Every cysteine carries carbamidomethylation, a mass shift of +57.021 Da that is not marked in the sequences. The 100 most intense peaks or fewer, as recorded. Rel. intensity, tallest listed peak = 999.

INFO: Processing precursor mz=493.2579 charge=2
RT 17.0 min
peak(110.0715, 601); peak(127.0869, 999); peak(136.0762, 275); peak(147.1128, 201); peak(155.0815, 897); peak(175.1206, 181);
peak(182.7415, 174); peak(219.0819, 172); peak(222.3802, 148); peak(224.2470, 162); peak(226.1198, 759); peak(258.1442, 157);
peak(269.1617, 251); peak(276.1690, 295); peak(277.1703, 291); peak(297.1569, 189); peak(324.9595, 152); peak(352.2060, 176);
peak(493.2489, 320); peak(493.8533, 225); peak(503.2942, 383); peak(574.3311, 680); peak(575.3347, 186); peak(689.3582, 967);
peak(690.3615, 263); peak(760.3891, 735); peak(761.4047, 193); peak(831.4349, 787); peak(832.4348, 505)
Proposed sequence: GPAADAGLTGR, very high, 99%
Formula: C40H68N14O15; Precursor mass error: +2.4 ppm; Matched intensity: 69%; Observed mass: 984.501 Da
Marked peaks:
127.0869,a2
155.0815,b2
175.1206,y1
226.1198,b3
269.1617,a4
297.1569,b4
503.2942,y5
574.3311,y6
575.3347,y6 M+1
689.3582,y7
690.3615,y7 M+1
760.3891,y8
831.4349,y9
832.4348,y9 M+1

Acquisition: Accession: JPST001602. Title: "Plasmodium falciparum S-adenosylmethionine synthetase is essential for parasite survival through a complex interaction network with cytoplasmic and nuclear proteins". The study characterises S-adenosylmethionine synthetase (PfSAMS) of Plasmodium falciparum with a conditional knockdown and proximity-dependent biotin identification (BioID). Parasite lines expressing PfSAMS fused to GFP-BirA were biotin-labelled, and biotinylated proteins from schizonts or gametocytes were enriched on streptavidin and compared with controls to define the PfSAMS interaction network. Conditions of this sample: organism: Plasmodium falciparum; strain: NF54; extract: streptavidin pull-down of biotinylated proteins; method: nanoLC-MS/MS Orbitrap Exploris 480 DDA positive mode. Peptides were generated by digestion with trypsin. Fragmentation used: HCD.